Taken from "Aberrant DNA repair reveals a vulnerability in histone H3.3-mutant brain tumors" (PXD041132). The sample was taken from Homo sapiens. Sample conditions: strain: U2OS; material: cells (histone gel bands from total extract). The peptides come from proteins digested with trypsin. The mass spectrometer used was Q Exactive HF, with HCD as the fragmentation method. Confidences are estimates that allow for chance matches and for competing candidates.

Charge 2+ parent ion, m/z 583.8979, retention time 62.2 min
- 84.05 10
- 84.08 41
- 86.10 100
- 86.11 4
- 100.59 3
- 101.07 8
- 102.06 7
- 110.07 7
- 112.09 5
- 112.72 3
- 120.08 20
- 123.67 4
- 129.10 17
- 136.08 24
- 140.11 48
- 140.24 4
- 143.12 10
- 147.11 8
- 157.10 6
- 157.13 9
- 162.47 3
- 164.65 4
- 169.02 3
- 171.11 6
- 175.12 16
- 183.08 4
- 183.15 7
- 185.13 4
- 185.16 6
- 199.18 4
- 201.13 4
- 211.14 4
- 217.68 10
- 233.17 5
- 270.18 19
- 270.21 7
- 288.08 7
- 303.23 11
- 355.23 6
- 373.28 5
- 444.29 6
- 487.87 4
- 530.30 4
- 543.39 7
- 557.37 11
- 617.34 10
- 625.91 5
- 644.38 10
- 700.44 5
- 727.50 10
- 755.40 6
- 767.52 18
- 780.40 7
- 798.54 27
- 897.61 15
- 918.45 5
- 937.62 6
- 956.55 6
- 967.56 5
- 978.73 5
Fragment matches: 84.08 -> imm(K-NH3), 86.10 -> imm(L/I), 129.10 -> a2, 147.11 -> y1, 157.10 -> b2, 270.18 -> b3, 355.23 -> int. VAK[Propionyl], 373.28 -> y3, 543.39 -> y5, 727.50 -> y6, 798.54 -> y7, 897.61 -> y8
Best hit: VGLVAK[Propionyl]GLLLK
Assignment confidence: highly likely, 90%
PTMs: propionylation on K6
Monoisotopic mass: 1165.7798 Da
Matched intensity: 40%
Cleavages seen: 7 of 10
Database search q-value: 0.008
Protein match: Interleukin enhancer-binding factor 3 (ILF3, Q12906)
Measured neutral mass: 1165.781 Da
Residues the ladder does not order: V1-G2, G7-L8